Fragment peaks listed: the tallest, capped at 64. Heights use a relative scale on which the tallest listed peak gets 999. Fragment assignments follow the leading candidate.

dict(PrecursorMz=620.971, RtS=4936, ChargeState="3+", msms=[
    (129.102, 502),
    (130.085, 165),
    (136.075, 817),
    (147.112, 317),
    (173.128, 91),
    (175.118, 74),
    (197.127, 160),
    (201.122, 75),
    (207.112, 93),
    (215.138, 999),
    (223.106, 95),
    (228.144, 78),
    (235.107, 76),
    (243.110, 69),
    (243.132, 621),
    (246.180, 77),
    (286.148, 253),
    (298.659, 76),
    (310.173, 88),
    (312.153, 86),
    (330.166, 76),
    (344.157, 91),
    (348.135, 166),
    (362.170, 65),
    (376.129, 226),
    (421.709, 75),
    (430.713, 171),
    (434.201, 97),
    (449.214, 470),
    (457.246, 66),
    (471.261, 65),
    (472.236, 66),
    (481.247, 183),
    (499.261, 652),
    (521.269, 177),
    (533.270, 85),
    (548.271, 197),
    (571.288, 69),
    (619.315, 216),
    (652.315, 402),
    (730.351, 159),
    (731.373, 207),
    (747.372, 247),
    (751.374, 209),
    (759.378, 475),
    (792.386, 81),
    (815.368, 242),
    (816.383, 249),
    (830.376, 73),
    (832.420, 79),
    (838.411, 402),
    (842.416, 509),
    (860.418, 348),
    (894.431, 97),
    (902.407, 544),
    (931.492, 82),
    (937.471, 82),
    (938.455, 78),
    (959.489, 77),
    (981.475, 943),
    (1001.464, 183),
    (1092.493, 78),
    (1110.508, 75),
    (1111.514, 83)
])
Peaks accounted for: y1 +K at 147.112, y2 +V at 246.180, y4 +M[Oxidation]Q at 521.269, y5 +M at 652.315, y6 +Y at 815.368, y7 +S at 902.407, y8 +V at 1001.464, b2 +AR at 228.144, b5 +PSS at 499.261, b6++ +P at 298.659, b7 +Y at 759.378, b8 +T at 860.418, b8++ at 430.713, b9 +V at 959.489, y1-H2O at 129.102, y1-NH3 at 130.085, y6-CH4SO at 751.374, y7-CH4SO at 838.411, y8-CH4SO at 937.471, b5-H2O at 481.247, b8-H2O at 842.416, b8-H2O++ at 421.709, a5 at 471.261, a9 at 931.492, int. PYT-H2O at 344.157, int. PYT at 362.170, int. PYTVS at 548.271, imm Y at 136.075
Proposed sequence: ARPSSPYTVSYMM[Oxidation]QVK
Assignment confidence: 0.95
Mods: oxidation on M13 | Formula: C81H129N21O25S2 | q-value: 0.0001 | Protein match: Pleiotropic ABC efflux transporter of multiple drugs (PDR5, P33302) | Protein's organism: Saccharomyces cerevisiae | Order not fixed by the main ion series: A1-R2, P3-S5, M13-Q14

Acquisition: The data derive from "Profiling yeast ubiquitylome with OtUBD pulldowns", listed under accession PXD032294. Organism of origin: Saccharomyces cerevisiae. The peptides come from proteins digested with trypsin. Recorded on Q Exactive.